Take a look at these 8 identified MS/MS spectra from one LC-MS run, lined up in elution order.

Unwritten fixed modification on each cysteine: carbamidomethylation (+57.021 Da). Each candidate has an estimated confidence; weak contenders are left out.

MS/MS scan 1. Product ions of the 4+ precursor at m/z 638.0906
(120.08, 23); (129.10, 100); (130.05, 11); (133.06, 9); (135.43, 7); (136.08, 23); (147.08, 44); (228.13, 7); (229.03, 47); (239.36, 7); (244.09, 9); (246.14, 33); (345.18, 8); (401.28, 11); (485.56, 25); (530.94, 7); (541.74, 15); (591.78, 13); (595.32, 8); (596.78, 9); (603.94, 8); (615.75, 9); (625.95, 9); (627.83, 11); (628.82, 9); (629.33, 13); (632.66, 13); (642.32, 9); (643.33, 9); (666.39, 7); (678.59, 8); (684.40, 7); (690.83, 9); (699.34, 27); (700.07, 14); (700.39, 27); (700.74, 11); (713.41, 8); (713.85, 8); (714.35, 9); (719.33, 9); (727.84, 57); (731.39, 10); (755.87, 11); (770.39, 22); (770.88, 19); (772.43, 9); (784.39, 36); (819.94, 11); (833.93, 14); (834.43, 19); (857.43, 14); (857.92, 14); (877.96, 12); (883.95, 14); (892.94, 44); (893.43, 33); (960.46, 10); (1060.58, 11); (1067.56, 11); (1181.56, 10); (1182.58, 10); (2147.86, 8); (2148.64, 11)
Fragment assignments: [(147.08, "y1 +Q"), (1067.56, "y9"), (1182.58, "y10 +D"), (642.32, "y11(2+) +T"), (699.34, "y12(2+) +N"), (755.87, "y13(2+) +I"), (129.10, "b2(2+) +KK"), (130.05, "y1-17"), (690.83, "y12-17(2+)"), (666.39, "b6-17")]
Candidate: KKANLQIDQINTDLNLERSHAQ
Confidence in the match: 0.90

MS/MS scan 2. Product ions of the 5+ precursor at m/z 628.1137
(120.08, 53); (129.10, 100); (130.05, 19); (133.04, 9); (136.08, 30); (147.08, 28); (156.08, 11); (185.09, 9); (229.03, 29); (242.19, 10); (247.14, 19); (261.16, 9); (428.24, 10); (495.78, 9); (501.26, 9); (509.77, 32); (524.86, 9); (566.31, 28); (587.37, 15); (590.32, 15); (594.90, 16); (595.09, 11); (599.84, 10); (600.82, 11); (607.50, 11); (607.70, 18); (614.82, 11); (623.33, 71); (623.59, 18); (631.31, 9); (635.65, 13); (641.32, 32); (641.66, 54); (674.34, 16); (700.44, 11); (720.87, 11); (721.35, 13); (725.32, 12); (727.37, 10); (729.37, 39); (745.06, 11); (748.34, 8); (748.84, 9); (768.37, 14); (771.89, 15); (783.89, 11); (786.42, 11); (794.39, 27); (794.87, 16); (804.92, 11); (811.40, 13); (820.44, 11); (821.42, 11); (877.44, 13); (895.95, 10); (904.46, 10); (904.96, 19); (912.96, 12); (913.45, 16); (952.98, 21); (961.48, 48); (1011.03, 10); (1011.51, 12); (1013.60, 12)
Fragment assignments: [(147.08, "y1 +Q"), (748.34, "y12(2+)"), (428.24, "b7(2+)"), (509.77, "b8(2+) +Y"), (566.31, "b9(2+) +I"), (623.33, "b10(2+) +N"), (729.37, "b12(2+) +PD"), (821.42, "b14(2+) +LA"), (130.05, "y1-17"), (185.09, "b3-17(2+)"), (501.26, "b8-17(2+)"), (614.82, "b10-17(2+)"), (720.87, "b12-17(2+)"), (120.08, "immonium F"), (133.04, "immonium C(cam)"), (136.08, "immonium Y"), (748.84, "y12(2+) 13C")]
Candidate: KEQERLAYINPDLALEEKNKGNECFQ
Confidence in the match: 0.90

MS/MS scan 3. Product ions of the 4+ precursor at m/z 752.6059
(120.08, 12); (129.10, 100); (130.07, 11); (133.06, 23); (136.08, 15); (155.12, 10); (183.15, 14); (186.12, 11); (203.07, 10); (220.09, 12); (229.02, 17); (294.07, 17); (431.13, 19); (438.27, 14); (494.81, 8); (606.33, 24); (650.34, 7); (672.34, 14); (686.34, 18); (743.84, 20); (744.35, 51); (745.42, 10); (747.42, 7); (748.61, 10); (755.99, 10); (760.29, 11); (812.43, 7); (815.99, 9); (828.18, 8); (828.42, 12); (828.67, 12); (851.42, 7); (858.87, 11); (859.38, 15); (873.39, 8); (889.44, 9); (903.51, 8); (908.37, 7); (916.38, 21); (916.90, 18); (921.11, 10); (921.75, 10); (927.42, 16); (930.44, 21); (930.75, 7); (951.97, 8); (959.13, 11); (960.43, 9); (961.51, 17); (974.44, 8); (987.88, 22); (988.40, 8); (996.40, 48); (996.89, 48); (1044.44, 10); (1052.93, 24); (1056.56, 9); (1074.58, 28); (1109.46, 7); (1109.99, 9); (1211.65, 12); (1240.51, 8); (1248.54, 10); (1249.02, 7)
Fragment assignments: [(133.06, "y1 +N"), (220.09, "y2 +S"), (858.87, "y14(2+)"), (916.38, "y15(2+) +D"), (996.40, "y16(2+) +C"), (1052.93, "y17(2+) +L"), (1248.54, "y20(2+) +DYL"), (927.42, "y23(3+) +VGK"), (960.43, "y24(3+) +V"), (959.13, "b24(3+)"), (203.07, "y2-17"), (987.88, "y16-17(2+)"), (1044.44, "y17-17(2+)"), (155.12, "b3-18(2+)"), (136.08, "immonium Y")]
Candidate: KVVGKDYLLCDYNRDGDSYRSPWSN
Confidence in the match: 0.90

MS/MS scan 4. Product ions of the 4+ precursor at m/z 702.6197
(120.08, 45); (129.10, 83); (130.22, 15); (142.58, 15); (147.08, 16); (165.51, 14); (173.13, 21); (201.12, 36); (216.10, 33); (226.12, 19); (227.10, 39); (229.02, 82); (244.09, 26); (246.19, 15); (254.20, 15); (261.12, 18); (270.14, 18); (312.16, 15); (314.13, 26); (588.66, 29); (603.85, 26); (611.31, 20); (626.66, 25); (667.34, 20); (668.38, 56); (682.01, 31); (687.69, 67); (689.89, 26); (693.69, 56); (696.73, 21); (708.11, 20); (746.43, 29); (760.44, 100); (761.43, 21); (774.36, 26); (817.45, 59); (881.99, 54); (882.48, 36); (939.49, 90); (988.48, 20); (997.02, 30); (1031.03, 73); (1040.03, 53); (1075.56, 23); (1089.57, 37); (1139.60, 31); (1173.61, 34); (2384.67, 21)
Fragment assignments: [(603.85, "b10(2+)"), (668.38, "b11(2+) +E"), (760.44, "b13(2+) +AI"), (817.45, "b14(2+) +N"), (881.99, "b15(2+) +E"), (939.49, "b16(2+) +D"), (626.66, "b16(3+)"), (1040.03, "b18(2+) +NS"), (693.69, "b18(3+)"), (1089.57, "b19(2+) +V"), (227.10, "y2-17"), (314.13, "y3-17"), (226.12, "b2-17"), (1031.03, "b18-18(2+)"), (1173.61, "b21-18(2+)"), (173.13, "internal SL-28"), (201.12, "internal SL"), (216.10, "internal SQ"), (244.09, "internal NE")]
Candidate: KNRPNRLIVDEAINEDNSVVSLSQP
Confidence in the match: 0.90

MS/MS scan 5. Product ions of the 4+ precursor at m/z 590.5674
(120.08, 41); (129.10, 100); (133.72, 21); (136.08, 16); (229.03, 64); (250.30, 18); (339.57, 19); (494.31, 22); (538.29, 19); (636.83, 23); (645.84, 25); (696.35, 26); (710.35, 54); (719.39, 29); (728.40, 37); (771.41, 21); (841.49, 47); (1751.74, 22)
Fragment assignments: [(728.40, "y7"), (841.49, "y8 +I"), (538.29, "b9(2+)"), (645.84, "b11(2+) +TN"), (710.35, "b12(2+) +E"), (636.83, "b11-18(2+)")]
Candidate: KWIDIHNPATNEVIGRVPQAT
Confidence in the match: 0.90

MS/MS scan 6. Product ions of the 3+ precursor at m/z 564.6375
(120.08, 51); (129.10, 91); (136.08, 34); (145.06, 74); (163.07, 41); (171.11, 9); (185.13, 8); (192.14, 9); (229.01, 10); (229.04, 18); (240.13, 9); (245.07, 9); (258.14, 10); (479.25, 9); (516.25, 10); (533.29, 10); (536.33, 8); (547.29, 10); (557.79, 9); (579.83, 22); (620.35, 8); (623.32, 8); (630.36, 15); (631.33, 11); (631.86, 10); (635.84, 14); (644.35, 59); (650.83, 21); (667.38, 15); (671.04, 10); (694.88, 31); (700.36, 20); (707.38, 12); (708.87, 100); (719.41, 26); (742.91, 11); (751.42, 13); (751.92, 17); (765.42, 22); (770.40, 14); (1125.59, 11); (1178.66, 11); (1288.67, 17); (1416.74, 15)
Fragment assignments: [(163.07, "y2 +GS"), (579.83, "b9(2+)"), (644.35, "b10(2+) +E"), (1416.74, "b11 +E"), (708.87, "b11(2+)"), (765.42, "b12(2+) +L"), (145.06, "y2-18"), (258.14, "y3-18"), (516.25, "b4-18"), (635.84, "b10-17(2+)"), (700.36, "b11-17(2+)"), (171.11, "internal LG"), (136.08, "immonium Y")]
Candidate: KYNQLLRIEEELGS
Confidence in the match: 0.90

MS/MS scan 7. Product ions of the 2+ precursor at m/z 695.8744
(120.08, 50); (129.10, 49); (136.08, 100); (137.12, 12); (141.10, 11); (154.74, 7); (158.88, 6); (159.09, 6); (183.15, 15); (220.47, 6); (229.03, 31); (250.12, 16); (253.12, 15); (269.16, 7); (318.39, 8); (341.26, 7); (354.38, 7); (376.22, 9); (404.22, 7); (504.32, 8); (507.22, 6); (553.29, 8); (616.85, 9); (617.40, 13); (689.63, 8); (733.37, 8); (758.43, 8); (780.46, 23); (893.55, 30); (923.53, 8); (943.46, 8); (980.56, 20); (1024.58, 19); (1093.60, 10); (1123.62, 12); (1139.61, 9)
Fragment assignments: [(253.12, "y2 +YA"), (341.26, "b3 +KLV"), (504.32, "b4 +Y"), (617.40, "b5 +L"), (780.46, "b6 +Y"), (893.55, "b7 +L"), (1024.58, "b8 +M"), (376.22, "internal LVY"), (136.08, "immonium Y")]
Candidate: KLVYLYLMNYA
Confidence in the match: 0.99

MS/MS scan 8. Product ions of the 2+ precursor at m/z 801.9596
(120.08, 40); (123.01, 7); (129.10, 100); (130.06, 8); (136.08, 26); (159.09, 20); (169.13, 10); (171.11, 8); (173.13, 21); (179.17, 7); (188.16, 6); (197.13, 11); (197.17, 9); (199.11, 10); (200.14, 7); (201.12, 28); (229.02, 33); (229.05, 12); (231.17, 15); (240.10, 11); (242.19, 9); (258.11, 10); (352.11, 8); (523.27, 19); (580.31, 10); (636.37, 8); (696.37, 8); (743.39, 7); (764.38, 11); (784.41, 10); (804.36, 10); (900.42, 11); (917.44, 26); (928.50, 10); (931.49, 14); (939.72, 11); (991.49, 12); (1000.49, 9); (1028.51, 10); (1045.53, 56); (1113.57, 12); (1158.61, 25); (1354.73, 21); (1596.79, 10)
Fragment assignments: [(231.17, "y2 +VL"), (242.19, "b2 +KI"), (931.49, "b8"), (1045.53, "b9 +N"), (523.27, "b9(2+)"), (1158.61, "b10 +I"), (636.37, "b6-18"), (1354.73, "b12-18"), (136.08, "immonium Y")]
Candidate: KIPVDTYNNILTVL
Confidence in the match: 0.90

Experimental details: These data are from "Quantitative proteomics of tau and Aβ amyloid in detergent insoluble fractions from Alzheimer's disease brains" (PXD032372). Sample: Homo sapiens. Sample details: material: frontal cortex; clinical group: Alzheimer's disease. Enzyme used for proteolysis: Lys-N. Precursors were fragmented using HCD; instrument: Orbitrap Eclipse.